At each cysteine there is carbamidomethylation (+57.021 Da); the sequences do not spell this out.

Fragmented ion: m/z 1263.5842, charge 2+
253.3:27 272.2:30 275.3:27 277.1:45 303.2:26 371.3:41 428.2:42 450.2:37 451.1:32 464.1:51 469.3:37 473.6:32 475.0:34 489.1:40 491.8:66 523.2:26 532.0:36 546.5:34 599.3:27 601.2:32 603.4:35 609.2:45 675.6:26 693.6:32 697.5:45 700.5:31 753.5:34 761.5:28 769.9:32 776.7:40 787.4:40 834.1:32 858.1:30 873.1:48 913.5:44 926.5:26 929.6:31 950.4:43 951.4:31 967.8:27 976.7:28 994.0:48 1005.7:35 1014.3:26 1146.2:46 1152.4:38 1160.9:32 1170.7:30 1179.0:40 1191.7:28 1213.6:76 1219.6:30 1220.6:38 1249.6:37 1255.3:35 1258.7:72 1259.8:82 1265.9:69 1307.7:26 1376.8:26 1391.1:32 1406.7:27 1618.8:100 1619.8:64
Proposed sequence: ECGYLDGLPDFLSAESYSHIPR (high, 90%)
Mods: only the fixed ones | Molecular formula: C112H164N28O37S | Precursor error: +0.2 ppm | Intensity explained: 15% | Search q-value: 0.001 | Order not fixed by the main ion series: E1-L8, L12-Y17, S18-I20, P21-R22
Fragment matches:
272.2 y2+
609.2 y5+
1259.8 y11+
1406.7 y12+
761.5 y13++
1618.8 y14+
1619.8 y14+ isotope

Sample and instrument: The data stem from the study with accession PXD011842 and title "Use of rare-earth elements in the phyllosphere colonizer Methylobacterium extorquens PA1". The sample was prepared from Methylorubrum extorquens PA1. Experimental condition: strain: PA1; material: bacterial cells. The proteins underwent trypsin digestion. Instrument used: Orbitrap Fusion. Fragmentation used: HCD. MS2 resolution: low (0.5 m/z tolerance).